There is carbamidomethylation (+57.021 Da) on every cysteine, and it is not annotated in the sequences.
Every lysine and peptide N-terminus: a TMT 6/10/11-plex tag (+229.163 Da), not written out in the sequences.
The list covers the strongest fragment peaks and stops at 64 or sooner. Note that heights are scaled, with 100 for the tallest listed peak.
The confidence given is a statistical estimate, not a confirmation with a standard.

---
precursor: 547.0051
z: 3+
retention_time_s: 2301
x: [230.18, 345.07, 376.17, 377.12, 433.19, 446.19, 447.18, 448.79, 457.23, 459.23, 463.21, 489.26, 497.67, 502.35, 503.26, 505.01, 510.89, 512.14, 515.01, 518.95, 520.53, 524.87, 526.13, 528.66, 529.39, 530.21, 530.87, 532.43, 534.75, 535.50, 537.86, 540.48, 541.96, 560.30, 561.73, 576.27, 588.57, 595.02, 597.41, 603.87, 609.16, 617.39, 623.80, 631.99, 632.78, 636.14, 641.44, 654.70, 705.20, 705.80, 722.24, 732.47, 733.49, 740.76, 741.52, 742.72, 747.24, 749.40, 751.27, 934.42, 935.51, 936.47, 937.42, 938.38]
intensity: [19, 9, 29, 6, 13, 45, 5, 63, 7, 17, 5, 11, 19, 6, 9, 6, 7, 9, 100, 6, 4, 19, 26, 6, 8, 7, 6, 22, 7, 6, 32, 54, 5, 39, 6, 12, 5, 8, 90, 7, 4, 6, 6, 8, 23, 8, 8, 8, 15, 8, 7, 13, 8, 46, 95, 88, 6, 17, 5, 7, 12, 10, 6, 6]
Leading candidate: TDYLKPSK (prob. 99%)
Mods: only the fixed ones
Formula: C67[13C]12H130N13[15N]3O20
Precursor mass error: -1.6 ppm
Explained intensity: 28%
Backbone bonds with an ion: 6 of 7
Measured neutral mass: 1637.993 Da
Residues whose order the peaks leave open: T1-D2
Peak labels:
376.17,y1+
377.12,y1+ iso1
446.19,b2+
447.18,b2+ iso1
459.23,y4++
463.21,y2+
540.48,b5++
560.30,y3+
597.41,y6++
609.16,b3+
632.78,b7++
722.24,b4+

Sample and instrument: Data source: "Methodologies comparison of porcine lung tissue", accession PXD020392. The origin of the sample is Sus scrofa domesticus. The study compares lung proteomes of control pigs and pigs that breathed hydrogen sulfide, using this as a test case for MS2, SPS-MS3 and real-time-search MS3 acquisition of TMT-labelled peptides. All conditions are pooled in one TMT 11-plex, so each run holds a mix of control and H2S samples and differs only in acquisition method. Experimental condition: material: lung tissue; tmt mix: control and hydrogen sulfide inhalation lung samples; fraction: fraction 4. The digest was prepared with trypsin. How were the spectra acquired? On Orbitrap Fusion Lumos, using CID. Fragment tolerance: 0.5 m/z.